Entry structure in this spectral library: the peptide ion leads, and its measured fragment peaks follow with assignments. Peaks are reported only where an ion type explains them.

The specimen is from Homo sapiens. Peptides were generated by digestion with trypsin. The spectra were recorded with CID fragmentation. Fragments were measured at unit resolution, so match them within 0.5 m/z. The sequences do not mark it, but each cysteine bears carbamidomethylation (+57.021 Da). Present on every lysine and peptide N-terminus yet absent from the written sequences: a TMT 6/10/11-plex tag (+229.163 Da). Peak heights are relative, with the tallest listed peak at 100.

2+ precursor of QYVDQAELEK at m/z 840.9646
  [376.09,31] y1
  [505.15,12] y2
  [521.28,39] b2
  [618.32,41] y3
  [620.31,18] b3
  [735.18,100] b4
  [736.23,46] b4 isotope
  [747.17,29] y4
  [801.37,12] y5-NH3
  [818.10,21] y5
  [818.95,12] y5 isotope
  [831.76,30] precursor-H2O++
  [863.17,12] b5
  [946.28,60] y6
  [1061.39,53] y7
  [1160.45,23] y8
  [1176.60,14] b8
  [1305.39,27] b9
  [1323.67,18] y9
ID confidence: 0.99

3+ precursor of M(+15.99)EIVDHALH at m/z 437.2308
  [155.95,31] y1
  [239.28,41] y4++
  [296.33,100] y5++
  [340.12,14] y3
  [346.20,28] y6++
  [431.34,85] precursor-H2O+++
  [485.86,24] b6++
  [506.16,56] b2
  [507.03,14] b2 isotope
  [521.44,67] b7++
  [577.77,58] b8++
  [592.14,53] y5
  [593.22,20] y5 isotope
  [619.29,49] b3
  [620.29,24] b3 isotope
  [691.17,27] y6
  [833.39,15] b5
ID confidence: 0.99